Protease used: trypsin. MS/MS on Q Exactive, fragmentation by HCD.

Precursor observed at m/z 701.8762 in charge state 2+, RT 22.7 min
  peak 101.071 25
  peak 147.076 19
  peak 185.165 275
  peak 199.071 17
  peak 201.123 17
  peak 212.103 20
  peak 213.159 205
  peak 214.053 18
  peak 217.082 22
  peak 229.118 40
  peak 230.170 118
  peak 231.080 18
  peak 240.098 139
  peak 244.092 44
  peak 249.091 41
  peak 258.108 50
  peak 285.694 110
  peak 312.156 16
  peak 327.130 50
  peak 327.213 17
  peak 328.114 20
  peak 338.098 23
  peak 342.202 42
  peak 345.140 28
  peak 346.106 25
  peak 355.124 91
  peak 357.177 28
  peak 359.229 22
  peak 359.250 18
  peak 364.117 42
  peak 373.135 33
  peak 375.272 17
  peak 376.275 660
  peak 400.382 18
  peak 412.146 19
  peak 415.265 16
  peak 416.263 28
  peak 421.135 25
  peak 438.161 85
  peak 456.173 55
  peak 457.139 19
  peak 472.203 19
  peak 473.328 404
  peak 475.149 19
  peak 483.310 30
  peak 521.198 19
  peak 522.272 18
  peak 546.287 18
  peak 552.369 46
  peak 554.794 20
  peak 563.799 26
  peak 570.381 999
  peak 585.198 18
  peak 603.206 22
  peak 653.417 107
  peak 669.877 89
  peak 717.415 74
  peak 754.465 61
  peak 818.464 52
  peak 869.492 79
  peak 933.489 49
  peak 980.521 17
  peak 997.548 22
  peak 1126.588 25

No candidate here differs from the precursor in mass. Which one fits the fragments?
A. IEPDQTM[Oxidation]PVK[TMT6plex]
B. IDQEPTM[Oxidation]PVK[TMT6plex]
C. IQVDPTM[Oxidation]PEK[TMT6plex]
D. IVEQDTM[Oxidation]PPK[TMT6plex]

Which one? D, IVEQDTM[Oxidation]PPK[TMT6plex]. Ion matches (b and y): 1 for A, 3 for B, 1 for C and 8 for D.

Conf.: 99%
Fragment annotation: 570.381 (y3), 376.275 (y1), 473.328 (y2), 185.165 (a2), 213.159 (b2), 240.098 (int(EQ-H2O)), 230.170 (tag ion), 653.417 (y4-CH4SO), 355.124 (int(EQD-H2O)), 669.877 (p-CH4SO^2), 869.492 (y6-CH4SO), 717.415 (y4), 754.465 (y5-CH4SO), 818.464 (y5), 258.108 (int(EQ)), 327.130 (int(QDT-H2O)), 933.489 (y6), 552.369 (y3-H2O), 244.092 (int(QD)), 342.202 (b3), 364.117 (int(DTM[Oxidation])), 249.091 (int(TM[Oxidation])), 229.118 (int(VE)), 373.135 (int(EQD)), 357.177 (int(VEQ)), 345.140 (int(QDT)), 346.106 (int(DTM[Oxidation]-H2O)), 1126.588 (y8-CH4SO), 101.071 (imm Q), 217.082 (int(DT)), 997.548 (y7-CH4SO), 472.203 (int(VEQD)), 231.080 (int(TM[Oxidation]-H2O)), 522.272 (y7-H2O^2), 359.250 (y1-NH3), 199.071 (int(DT-H2O)), 201.123 (int(VE-CO))